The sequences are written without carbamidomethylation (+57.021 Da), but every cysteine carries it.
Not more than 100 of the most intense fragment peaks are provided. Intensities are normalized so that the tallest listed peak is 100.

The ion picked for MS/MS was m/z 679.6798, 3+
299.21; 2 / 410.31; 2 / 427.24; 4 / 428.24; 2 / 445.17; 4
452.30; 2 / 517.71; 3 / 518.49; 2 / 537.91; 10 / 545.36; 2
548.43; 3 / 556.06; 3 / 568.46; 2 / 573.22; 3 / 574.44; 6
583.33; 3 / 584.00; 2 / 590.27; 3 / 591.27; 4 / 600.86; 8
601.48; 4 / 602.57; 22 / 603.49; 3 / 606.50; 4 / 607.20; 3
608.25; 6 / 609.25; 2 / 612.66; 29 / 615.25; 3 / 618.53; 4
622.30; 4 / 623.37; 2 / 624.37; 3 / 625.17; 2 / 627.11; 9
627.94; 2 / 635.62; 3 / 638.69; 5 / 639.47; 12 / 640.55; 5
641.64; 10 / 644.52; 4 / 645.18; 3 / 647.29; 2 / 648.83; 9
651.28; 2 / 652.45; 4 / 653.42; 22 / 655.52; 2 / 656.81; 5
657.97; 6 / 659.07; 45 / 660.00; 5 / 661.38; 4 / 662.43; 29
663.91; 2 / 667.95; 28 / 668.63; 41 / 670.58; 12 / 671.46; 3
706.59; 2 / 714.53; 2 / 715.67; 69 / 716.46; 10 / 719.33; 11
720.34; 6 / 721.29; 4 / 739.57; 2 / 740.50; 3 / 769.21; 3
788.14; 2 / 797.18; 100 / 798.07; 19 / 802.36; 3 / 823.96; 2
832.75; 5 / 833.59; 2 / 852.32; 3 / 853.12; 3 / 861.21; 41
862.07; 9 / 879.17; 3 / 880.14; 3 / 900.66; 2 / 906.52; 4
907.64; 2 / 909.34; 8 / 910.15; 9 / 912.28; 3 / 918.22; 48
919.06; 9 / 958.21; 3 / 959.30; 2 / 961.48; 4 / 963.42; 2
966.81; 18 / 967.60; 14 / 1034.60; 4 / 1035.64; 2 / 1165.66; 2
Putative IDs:
1. DSNQYLLESVQQSLERK (firm)
Molecular formula: C86H141N25O32
Calculated mass: 2036.0174 Da
Mass error: +0.1 ppm
Share of listed intensity explained: 46%
Measured neutral mass: 2036.018 Da
Stretches of unproven order: S9-Q11, Q12-S13, L14-K17
Fragment ions:
445.17  b4
537.91  y9^2
545.36  y4
602.57  y10^2
608.25  b5
609.25  b5 isotope
612.66  y15^3
639.47  b11^2
641.64  y16^3
659.07  y11^2
715.67  y12^2
797.18  y13^2
861.21  y14^2
918.22  y15^2
963.42  b8

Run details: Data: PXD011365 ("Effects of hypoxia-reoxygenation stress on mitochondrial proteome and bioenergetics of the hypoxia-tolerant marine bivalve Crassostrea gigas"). The sample originates from Magallana gigas. Conditions of this sample: material: gill mitochondria; extract: phosphoprotein-enriched mitochondrial proteins. enzyme=trypsin. Fragment tolerance: 0.5 m/z.